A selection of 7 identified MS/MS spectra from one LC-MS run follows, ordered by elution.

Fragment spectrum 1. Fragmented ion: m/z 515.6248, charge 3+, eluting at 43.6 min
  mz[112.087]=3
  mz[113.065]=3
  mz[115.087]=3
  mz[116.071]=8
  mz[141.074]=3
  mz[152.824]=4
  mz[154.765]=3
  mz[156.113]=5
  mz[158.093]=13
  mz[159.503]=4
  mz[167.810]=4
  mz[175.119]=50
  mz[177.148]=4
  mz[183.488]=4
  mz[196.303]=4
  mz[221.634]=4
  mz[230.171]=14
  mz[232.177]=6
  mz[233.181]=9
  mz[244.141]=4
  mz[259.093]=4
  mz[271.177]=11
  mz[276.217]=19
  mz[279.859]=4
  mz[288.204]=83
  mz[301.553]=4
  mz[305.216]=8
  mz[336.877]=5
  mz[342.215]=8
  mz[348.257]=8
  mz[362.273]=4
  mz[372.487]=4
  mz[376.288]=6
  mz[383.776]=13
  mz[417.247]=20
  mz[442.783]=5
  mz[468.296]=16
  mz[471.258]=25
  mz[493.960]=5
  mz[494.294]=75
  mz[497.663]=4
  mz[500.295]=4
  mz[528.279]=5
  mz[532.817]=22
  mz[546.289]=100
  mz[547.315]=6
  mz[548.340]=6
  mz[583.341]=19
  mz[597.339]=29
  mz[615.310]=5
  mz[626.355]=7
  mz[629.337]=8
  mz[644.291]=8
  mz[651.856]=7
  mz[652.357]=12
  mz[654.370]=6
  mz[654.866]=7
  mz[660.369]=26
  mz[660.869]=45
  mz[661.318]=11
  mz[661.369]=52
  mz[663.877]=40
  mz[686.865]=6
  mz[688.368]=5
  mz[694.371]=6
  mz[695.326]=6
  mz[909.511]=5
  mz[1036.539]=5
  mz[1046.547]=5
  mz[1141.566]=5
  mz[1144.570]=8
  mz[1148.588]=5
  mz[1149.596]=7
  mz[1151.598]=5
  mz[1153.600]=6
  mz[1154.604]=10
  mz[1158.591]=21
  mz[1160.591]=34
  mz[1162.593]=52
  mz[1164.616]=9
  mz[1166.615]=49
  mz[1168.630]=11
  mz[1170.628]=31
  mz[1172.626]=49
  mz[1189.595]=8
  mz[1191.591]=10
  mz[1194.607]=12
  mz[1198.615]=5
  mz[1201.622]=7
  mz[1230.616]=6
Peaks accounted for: 112.09 = imm R-NH3 | 158.09 = y1-NH3 | 175.12 = y1 | 271.18 = y2-NH3 | 288.20 = y2 | 305.22 = intact tag | 417.25 = y3 | 442.78 = b2++ | 494.29 = precursor-CH4SO+++ | 500.30 = b3++ | 528.28 = y4-H2O | 546.29 = y4 | 547.32 = y6++ | 629.34 = b5++ | 644.29 = y5-NH3 | 661.32 = y5
Likeliest peptide: [+304.2071]-M[+15.9949]K[+304.2071]DEELR - 0.99

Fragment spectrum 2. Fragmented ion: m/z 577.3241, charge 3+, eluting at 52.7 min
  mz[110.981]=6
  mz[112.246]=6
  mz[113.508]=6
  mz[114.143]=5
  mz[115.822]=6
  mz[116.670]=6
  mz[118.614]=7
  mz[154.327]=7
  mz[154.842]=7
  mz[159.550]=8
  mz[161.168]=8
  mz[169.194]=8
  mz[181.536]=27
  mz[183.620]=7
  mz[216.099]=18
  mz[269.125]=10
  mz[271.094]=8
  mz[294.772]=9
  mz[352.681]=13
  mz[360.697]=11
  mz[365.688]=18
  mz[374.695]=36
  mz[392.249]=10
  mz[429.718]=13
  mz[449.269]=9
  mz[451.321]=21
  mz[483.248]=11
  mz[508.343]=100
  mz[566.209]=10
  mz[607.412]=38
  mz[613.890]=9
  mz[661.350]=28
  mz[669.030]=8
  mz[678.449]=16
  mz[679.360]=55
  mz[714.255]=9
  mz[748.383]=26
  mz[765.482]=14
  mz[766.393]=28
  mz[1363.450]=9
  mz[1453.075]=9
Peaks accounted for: 216.10 = int. SQ | 392.25 = b1 | 449.27 = b2 | 451.32 = y1 | 508.34 = y2 | 607.41 = y3 | 661.35 = b4-H2O | 678.45 = y4 | 679.36 = b4 | 748.38 = b5-H2O | 765.48 = y5 | 766.39 = b5
Likeliest peptide: [+304.2071]-SGETSQASAVGK[+304.2071] - 0.99

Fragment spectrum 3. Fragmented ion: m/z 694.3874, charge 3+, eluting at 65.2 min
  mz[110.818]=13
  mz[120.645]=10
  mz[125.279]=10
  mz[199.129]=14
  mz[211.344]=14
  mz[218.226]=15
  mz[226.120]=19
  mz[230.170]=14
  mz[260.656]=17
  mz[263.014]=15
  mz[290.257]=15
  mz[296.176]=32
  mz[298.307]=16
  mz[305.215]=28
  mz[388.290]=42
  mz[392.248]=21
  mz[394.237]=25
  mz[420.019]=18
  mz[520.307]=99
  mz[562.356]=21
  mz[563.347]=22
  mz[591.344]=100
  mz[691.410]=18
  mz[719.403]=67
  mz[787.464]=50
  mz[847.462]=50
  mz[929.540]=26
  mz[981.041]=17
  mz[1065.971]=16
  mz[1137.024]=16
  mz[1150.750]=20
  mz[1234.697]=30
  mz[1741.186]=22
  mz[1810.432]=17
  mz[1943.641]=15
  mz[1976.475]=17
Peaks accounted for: 226.12 = int. QP | 305.22 = intact tag | 392.25 = b1 | 520.31 = b2 | 562.36 = int. K[+304.2071]E | 563.35 = a3 | 591.34 = b3 | 691.41 = a4 | 719.40 = b4 | 787.46 = int. PQK[+304.2071]E | 847.46 = b5 | 929.54 = int. PQK[+304.2071]EAA | 1234.70 = y9
Likeliest peptide: [+304.2071]-SQAQQPQK[+304.2071]EAALSS - 0.90

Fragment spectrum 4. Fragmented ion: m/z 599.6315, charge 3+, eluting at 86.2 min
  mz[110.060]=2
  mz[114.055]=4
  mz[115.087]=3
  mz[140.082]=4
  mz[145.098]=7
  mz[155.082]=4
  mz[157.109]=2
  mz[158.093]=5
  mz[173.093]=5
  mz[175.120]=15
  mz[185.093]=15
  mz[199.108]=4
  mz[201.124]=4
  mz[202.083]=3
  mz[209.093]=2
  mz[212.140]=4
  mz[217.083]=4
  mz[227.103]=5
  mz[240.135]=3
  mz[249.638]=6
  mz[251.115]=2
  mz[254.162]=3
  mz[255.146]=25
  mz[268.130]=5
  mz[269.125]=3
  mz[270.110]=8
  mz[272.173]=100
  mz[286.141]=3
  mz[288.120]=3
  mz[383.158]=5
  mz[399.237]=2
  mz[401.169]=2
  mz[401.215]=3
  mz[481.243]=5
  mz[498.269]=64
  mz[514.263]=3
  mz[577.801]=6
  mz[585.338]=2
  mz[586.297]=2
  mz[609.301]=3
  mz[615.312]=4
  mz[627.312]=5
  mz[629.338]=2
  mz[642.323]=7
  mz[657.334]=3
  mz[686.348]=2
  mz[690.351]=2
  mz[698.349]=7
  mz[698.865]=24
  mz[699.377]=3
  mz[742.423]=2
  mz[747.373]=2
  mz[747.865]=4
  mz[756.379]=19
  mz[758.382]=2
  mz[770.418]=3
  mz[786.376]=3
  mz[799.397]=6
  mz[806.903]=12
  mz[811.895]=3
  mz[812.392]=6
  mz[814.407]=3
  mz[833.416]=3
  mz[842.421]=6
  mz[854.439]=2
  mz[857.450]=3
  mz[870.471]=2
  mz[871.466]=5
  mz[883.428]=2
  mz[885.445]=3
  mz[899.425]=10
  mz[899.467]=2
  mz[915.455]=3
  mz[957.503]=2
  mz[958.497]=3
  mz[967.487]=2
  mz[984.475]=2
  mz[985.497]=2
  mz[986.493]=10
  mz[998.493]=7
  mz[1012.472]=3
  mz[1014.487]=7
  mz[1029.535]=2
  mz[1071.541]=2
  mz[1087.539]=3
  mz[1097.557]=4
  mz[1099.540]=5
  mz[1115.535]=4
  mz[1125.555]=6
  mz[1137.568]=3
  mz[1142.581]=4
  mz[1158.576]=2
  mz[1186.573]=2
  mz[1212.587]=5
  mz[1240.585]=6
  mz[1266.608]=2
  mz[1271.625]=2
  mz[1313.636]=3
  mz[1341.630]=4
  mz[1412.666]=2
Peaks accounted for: 114.06 = b1 | 145.10 = int. AT-CO | 155.08 = int. AT-H2O | 157.11 = y1-H2O | 158.09 = y1-NH3 | 173.09 = int. AT | 175.12 = y1 | 185.09 = b2 | 199.11 = int. EP-CO | 202.08 = int. SN | 209.09 = int. EP-H2O | 217.08 = int. TD | 227.10 = int. EP | 249.64 = y4++ | 254.16 = y2-H2O | 255.15 = y2-NH3 | 268.13 = b3-H2O | 270.11 = int. ATD-H2O | 272.17 = y2 | 286.14 = b3 | 288.12 = int. ATD | 383.16 = b4-H2O | 399.24 = int. LER | 401.17 = b4 | 401.22 = y3 | 481.24 = y4-NH3 | 498.27 = y4 | 514.26 = int. DLER | 577.80 = y10++ | 609.30 = y5-H2O | 627.31 = y5 | 642.32 = y11++ | 690.35 = y12-NH3++ | 698.35 = y6 | 698.87 = y12++ | 747.37 = y13-H2O++ | 747.87 = y13-NH3++ | 756.38 = y13++ | 799.40 = b7 | 806.90 = y14++ | 811.90 = b15++ | 812.39 = y7 | 833.42 = y15-H2O++ | 842.42 = y15++ | 899.43 = y8 | 957.50 = a9 | 967.49 = b9-H2O | 985.50 = b9 | 998.49 = y9 | 1071.54 = a10 | 1099.54 = b10 | 1137.57 = y10-NH3 | 1266.61 = y11-NH3
Likeliest peptide: [+42.0106]-AATDLERVSNAEPEPR - 0.99

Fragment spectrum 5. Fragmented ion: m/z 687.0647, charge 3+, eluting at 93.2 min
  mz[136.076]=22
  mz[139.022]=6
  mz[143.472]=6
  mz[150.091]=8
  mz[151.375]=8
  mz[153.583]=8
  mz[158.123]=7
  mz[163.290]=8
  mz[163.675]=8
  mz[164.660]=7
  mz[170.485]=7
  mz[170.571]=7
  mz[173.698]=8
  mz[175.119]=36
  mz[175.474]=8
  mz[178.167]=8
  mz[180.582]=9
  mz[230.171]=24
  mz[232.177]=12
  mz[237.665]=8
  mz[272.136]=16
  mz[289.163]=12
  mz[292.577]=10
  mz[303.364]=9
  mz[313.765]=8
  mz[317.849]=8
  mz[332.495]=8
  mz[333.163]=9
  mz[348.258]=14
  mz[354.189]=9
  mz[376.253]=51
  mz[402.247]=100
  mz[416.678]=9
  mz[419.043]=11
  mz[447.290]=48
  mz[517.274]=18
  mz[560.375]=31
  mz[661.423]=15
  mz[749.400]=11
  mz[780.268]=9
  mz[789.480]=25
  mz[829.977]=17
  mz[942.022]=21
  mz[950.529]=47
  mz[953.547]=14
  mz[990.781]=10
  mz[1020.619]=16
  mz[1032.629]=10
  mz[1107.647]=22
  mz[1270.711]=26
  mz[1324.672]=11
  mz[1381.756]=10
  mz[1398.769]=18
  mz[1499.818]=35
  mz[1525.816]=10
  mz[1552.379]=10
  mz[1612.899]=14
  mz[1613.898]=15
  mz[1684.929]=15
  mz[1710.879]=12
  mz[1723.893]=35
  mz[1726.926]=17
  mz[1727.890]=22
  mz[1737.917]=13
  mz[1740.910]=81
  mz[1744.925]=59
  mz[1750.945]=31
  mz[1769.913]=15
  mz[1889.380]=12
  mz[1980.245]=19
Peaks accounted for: 136.08 = imm Y | 175.12 = y1 | 272.14 = y2-NH3 | 289.16 = y2 | 348.26 = a1 | 376.25 = b1 | 402.25 = y3 | 447.29 = b2 | 517.27 = y4 | 560.38 = b3 | 661.42 = b4 | 789.48 = b5 | 1020.62 = y6 | 1107.65 = y7 | 1270.71 = y8 | 1381.76 = y9-NH3 | 1398.77 = y9 | 1499.82 = y10 | 1612.90 = y11 | 1613.90 = y11 13C
Likeliest peptide: [+304.2071]-AALTQYSAK[+304.2071]DINR - 0.99

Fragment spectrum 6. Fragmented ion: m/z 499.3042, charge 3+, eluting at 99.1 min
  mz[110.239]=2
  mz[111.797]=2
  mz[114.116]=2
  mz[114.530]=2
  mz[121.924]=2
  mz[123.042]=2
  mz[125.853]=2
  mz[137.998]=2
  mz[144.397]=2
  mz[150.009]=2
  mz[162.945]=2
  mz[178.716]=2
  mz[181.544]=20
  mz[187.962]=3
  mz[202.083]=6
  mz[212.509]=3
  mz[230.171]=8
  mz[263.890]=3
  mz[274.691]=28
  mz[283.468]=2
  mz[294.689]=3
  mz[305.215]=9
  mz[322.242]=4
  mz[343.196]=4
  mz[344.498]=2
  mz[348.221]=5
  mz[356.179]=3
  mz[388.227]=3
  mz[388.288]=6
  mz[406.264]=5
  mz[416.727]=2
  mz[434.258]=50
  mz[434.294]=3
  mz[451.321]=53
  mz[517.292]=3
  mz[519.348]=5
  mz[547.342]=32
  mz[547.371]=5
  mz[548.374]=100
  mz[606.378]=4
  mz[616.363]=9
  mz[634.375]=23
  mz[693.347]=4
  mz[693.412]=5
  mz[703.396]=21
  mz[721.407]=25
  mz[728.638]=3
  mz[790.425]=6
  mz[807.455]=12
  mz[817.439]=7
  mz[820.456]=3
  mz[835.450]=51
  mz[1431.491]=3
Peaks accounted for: 202.08 = int. SN | 274.69 = y2++ | 305.22 = intact tag | 406.26 = a1 | 434.26 = b1 | 434.29 = y1-NH3 | 451.32 = y1 | 519.35 = a2 | 547.34 = b2 | 548.37 = y2 | 606.38 = a3 | 616.36 = b3-H2O | 634.38 = b3 | 693.41 = a4 | 703.40 = b4-H2O | 721.41 = b4 | 807.46 = a5 | 817.44 = b5-H2O | 835.45 = b5
Likeliest peptide: [+304.2071]-ELSSNIPK[+304.2071] - 0.95 or [+304.2071]-EISSNLPK[+304.2071] - 0.05
These differ only by I and L, which have the same mass.

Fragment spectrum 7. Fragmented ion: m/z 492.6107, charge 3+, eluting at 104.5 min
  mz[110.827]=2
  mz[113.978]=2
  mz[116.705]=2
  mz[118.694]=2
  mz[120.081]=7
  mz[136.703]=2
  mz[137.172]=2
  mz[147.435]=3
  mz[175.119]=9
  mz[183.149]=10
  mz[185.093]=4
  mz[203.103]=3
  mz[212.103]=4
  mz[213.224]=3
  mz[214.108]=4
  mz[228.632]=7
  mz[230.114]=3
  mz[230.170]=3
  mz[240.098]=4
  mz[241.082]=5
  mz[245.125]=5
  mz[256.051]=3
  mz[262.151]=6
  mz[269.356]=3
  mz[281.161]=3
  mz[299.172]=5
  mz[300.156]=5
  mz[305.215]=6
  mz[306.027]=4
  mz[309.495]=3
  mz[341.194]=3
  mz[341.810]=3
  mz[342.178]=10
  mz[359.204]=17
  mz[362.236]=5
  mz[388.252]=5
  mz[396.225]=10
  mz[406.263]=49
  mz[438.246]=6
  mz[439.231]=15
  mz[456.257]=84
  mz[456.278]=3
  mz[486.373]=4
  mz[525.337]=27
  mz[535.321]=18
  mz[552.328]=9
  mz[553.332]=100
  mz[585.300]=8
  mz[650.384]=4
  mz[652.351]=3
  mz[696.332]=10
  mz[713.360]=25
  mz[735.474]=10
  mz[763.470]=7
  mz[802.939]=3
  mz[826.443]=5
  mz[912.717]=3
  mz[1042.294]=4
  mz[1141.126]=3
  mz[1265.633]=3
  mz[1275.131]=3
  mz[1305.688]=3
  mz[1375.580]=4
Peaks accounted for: 120.08 = imm F | 175.12 = y1 | 185.09 = int. PS | 228.63 = y4++ | 245.13 = y2-NH3 | 262.15 = y2 | 305.22 = intact tag | 341.19 = y3-H2O | 342.18 = y3-NH3 | 359.20 = y3 | 406.26 = b1 | 438.25 = y4-H2O | 439.23 = y4-NH3 | 456.26 = y4 | 525.34 = a2 | 535.32 = b2-H2O | 553.33 = b2 | 585.30 = y5 | 650.38 = b3 | 696.33 = y6-NH3 | 713.36 = y6 | 735.47 = a4 | 763.47 = b4 | 826.44 = y7
Likeliest peptide: [+304.2071]-TFPIQEPPSR - 0.99

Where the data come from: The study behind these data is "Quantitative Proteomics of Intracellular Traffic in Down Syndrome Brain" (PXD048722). The sample originates from Mus musculus. Sample details: strain: Ts65Dn x B6C3F1 offspring; material: cerebral cortex synaptic fraction; extract: Triton-insoluble synaptic fraction. Protein digestion was performed with trypsin. Analysis was carried out on Orbitrap Fusion.